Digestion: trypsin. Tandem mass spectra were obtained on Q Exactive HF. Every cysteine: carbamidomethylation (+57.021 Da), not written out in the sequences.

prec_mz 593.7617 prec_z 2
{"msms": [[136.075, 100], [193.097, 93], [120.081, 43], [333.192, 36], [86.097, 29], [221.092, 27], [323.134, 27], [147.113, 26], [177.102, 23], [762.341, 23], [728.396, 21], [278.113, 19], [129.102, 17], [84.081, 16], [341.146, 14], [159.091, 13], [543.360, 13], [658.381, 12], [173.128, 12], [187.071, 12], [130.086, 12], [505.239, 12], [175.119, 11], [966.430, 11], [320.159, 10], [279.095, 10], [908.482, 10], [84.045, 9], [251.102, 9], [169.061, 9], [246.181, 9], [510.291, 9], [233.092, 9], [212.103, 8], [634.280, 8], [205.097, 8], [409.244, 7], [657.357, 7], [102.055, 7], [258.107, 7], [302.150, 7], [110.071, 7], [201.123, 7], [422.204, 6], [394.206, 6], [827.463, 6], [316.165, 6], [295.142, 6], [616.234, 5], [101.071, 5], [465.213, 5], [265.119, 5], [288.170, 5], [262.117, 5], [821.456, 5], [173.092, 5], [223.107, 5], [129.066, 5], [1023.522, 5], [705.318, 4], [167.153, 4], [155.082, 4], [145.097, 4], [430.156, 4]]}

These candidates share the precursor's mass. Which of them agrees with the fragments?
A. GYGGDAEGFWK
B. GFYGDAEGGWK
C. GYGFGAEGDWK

Answer: C
Matched fragment ions of the b and y series: 5 for A, 4 for B and 9 for C.

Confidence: very high, 99%
Peak labels:
136.075 → imm Y
193.097 → a2
120.081 → imm F
333.192 → y2
221.092 → b2
147.113 → y1
177.102 → int. GF-CO
762.341 → y7
278.113 → b3
129.102 → y1-H2O
84.081 → imm K-NH3
159.091 → imm W
187.071 → int. EG
130.086 → y1-NH3
505.239 → y4
966.430 → y9
84.045 → imm E-H2O
169.061 → int. EG-H2O
634.280 → y5
205.097 → int. GF
102.055 → imm E
258.107 → int. GAE
316.165 → y2-NH3
101.071 → int. GA-CO
262.117 → int. GFG
129.066 → int. GA
705.318 → y6